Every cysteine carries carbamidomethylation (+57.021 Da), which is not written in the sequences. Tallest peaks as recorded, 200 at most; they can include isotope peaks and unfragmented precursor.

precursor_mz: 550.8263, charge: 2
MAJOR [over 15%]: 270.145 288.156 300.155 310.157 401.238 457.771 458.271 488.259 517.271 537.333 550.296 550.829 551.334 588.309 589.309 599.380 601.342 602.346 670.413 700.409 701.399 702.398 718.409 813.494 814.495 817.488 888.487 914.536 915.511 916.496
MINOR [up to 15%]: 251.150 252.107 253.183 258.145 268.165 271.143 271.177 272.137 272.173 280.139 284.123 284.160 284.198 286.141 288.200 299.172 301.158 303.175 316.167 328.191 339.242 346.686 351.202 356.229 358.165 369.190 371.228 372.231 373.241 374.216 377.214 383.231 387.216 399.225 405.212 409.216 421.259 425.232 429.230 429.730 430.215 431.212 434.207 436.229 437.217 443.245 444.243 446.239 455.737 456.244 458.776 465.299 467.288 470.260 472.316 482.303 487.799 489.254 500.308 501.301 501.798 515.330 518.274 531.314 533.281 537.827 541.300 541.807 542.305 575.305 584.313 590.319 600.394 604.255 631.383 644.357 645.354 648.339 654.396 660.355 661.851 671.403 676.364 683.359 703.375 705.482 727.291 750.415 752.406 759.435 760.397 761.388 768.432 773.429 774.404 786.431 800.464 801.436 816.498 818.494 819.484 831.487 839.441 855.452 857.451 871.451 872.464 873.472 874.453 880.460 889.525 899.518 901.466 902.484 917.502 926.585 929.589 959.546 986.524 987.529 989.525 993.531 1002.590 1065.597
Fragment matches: y(3) (303.175), y(4) (374.216), y(5) (488.259), y(6) (601.342), y(7) (700.409), y(8) (813.494), y(9) (926.585), b(3) (288.156), b(4) (401.238), b(5) (500.308), y(6)-17 (584.313), b(3)-18 (270.145), b(4)-18 (383.231), b(5)-18 (482.303), a(5) (472.316), p-17^2 (542.305), p^2 (550.829), internal INA (299.172), y(6) isotope (602.346), y(8) isotope (814.495)
Leading candidate: SSILVINAAGR, high
Error: +2.8 ppm
Cleavages seen: 7 of 10
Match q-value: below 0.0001
Measured neutral mass: 1099.638 Da
Stretches of unproven order: A9-R11

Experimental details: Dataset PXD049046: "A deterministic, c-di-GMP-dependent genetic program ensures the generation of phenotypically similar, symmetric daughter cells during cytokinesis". Taxonomy: Myxococcus xanthus. Experimental condition: material: cells; treatment: biotin 100 µM and cephalexin 35 µg/ml; time: 4 h; medium: 1% CTT liquid medium; extract: streptavidin enrichment of biotinylated proteins, on-bead tryptic digest. Proteins were cut into peptides with trypsin. Note that the data were acquired on Orbitrap Exploris 480 with HCD fragmentation.